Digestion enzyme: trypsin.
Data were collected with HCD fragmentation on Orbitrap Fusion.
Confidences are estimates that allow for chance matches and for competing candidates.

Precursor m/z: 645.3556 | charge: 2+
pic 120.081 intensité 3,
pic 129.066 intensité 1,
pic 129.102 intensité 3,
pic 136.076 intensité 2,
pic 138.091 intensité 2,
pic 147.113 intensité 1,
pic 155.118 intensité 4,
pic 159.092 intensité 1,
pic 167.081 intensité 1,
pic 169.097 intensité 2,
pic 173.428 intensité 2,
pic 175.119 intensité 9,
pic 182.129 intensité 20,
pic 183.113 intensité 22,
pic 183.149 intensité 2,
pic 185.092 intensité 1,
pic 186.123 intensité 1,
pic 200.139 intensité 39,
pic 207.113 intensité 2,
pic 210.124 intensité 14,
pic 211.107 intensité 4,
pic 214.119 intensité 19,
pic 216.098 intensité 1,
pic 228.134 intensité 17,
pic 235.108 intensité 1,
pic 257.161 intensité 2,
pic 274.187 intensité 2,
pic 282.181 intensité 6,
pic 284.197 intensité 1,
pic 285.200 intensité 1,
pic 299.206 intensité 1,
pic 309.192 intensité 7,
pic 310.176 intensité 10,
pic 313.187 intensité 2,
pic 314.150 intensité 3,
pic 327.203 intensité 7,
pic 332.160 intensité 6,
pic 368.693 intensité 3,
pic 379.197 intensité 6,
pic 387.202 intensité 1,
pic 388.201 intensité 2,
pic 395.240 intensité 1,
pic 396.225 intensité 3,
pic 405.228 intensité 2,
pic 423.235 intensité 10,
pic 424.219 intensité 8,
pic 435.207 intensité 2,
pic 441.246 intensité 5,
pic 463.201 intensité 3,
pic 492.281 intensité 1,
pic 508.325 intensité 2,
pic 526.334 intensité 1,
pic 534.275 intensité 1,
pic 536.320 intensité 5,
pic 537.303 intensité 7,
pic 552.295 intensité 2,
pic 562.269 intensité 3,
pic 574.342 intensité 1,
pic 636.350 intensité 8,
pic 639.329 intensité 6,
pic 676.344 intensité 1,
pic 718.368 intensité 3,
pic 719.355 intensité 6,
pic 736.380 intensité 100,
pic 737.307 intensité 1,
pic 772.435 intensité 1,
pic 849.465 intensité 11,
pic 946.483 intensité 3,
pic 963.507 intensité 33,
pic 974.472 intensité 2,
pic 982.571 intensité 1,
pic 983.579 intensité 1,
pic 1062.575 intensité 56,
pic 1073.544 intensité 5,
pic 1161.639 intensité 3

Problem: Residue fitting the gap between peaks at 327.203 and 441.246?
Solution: Spacing 114.043 -> asparagine (N), residue mass 114.043.

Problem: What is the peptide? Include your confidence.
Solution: QVVNIPSFMVR, 99%

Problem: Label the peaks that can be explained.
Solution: F immonium = 120.08, internal-PS-H2O = 167.08, y1+ = 175.12, internal-PS = 185.09, internal-VN-CO = 186.12, a2+ = 200.14, internal-SF-CO = 207.11, b2-H2O+ = 210.12, b2-NH3+ = 211.11, internal-VN = 214.12, b2+ = 228.13, internal-SF = 235.11, y2-NH3+ = 257.16, y2+ = 274.19, a3+ = 299.21, b3-H2O+ = 309.19, b3-NH3+ = 310.18, internal-VVN = 313.19, internal-PSF-H2O = 314.15, b3+ = 327.20, internal-PSF = 332.16, y6++ = 368.69, y3-NH3+ = 388.20, y3+ = 405.23, b4-H2O+ = 423.24, b4-NH3+ = 424.22, b4+ = 441.25, internal-PSFM = 463.20, b5-H2O+ = 536.32, b5-NH3+ = 537.30, y4+ = 552.30, internal-PSFMV = 562.27, prec-H2O++ = 636.35, y5+ = 639.33, y6-H2O+ = 718.37, y6-NH3+ = 719.36, y6+ = 736.38, y7+ = 849.47, y8-NH3+ = 946.48, y8+ = 963.51, y9+ = 1062.58, y10+ = 1161.64

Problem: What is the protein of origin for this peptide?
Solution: Uncharacterized protein (BVRB_5g126750, A0A0J8B936, Beta vulgaris), residues 141 to 151.